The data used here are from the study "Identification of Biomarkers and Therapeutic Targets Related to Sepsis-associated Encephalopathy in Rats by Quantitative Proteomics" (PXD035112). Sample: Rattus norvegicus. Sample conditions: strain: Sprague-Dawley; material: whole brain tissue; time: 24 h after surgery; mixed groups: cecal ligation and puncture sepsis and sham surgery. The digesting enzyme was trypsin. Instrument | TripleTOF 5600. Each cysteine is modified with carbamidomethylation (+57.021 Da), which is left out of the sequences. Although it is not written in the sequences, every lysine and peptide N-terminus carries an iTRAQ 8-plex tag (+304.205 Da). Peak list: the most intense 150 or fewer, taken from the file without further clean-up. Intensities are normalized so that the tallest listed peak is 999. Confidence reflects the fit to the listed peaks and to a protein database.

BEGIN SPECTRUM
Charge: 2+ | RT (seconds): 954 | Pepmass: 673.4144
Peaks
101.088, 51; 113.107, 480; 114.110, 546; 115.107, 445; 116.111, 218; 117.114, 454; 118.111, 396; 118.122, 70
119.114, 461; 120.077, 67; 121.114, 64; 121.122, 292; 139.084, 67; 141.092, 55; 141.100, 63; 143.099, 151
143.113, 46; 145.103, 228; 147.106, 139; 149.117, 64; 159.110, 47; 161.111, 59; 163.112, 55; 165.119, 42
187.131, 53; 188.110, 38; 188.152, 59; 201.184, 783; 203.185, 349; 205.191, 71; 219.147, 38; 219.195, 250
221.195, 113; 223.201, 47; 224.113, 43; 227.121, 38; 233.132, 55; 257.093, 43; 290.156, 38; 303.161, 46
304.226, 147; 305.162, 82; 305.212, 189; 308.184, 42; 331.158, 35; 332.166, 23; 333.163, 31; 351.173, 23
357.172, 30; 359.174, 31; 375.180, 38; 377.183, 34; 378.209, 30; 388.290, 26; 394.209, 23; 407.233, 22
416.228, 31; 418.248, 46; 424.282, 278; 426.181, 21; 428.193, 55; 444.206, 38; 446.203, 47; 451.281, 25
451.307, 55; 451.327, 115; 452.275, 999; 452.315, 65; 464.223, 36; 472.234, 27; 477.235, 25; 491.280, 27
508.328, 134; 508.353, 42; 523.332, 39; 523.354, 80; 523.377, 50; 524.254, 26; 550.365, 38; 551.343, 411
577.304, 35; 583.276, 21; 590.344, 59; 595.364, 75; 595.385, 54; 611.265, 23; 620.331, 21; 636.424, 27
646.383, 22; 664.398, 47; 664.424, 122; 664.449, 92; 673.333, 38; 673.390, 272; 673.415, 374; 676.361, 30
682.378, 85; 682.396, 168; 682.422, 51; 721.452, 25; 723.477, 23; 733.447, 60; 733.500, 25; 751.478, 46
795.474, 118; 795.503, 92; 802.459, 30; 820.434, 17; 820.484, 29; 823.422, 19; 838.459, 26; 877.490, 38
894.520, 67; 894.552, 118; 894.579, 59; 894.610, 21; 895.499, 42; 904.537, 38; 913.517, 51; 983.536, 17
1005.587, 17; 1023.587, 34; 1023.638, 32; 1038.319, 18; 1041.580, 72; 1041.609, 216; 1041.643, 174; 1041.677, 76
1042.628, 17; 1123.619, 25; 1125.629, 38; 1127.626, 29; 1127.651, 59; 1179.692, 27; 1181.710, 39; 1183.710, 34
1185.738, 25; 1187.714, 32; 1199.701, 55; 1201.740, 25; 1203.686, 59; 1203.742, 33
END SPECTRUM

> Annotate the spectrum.
| m/z | ion |
|---|---|
| 451.307 | y1 +K |
| 508.328 | y2 +G |
| 595.364 | y3 +S |
| 682.396 | y4 +S |
| 795.474 | y5 +L |
| 894.552 | y6 +V |
| 452.275 | b1 +F |
| 551.343 | b2 +V |
| 664.424 | b3 +L |
| 895.499 | b6 +SSG |
| 664.398 | y4-H2O |
| 733.447 | b4-H2O |
| 820.484 | b5-H2O |
| 877.490 | b6-H2O |
| 424.282 | a1 |
| 523.354 | a2 |
| 636.424 | a3 |
| 673.415 | precursor++ |
| 113.107 | reporter ion |
| 114.110 | reporter ion |
| 115.107 | reporter ion |
| 116.111 | reporter ion |
| 117.114 | reporter ion |
| 118.111 | reporter ion |
| 118.122 | reporter ion |
| 119.114 | reporter ion |
| 121.114 | reporter ion |
| 121.122 | reporter ion |

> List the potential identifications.
FVLSSGK
Est. probability: 0.99
Close rivals: none

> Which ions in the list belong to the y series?
y1, y2, y3, y4, y5 and y6.

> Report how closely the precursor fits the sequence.
The expected m/z is 673.4186, making the error -6.2 ppm.

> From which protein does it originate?
Calreticulin (Calr, P18418), residues 49 to 55.

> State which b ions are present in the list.
b1, b2, b3 and b6.